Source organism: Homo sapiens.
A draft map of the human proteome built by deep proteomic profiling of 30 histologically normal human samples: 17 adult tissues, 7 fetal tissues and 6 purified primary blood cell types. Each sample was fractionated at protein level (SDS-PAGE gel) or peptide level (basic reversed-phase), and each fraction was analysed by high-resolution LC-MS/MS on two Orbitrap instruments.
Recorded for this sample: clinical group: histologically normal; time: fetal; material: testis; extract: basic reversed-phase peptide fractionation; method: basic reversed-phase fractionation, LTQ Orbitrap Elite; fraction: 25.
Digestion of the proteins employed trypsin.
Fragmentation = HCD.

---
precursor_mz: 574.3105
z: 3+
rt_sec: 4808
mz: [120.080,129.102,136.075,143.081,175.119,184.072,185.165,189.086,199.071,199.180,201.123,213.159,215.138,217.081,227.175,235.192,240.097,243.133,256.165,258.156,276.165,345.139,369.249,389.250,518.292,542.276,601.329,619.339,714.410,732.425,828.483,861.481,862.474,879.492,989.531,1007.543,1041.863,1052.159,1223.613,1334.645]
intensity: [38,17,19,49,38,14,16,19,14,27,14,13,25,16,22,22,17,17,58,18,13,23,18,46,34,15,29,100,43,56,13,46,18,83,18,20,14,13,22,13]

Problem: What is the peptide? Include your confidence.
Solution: (+43.01)-VLLESEQFLTELTR [99%]

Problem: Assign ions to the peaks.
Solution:
- y5, 619.34
- y7, 879.49
- b2, 256.17
- y6, 732.43
- b1, 143.08
- y7-H2O, 861.48
- y3, 389.25
- y6-H2O, 714.41
- y1, 175.12
- imm. F, 120.08
- y4, 518.29
- y5-H2O, 601.33
- internal-LL-CO, 199.18
- internal-LT, 215.14
- internal-SEQ, 345.14
- y10, 1223.61
- internal-LL, 227.18
- y8, 1007.54
- internal-ES-CO, 189.09
- y2-H2O, 258.16
- b3, 369.25
- y8-H2O, 989.53
- internal-LE, 243.13
- internal-ES, 217.08
- internal-ES-H2O, 199.07
- y2, 276.17
- y11-H2O, 1334.65

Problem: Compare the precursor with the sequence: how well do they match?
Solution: Taking 574.3087 as the calculated m/z, the error equals +3.1 ppm.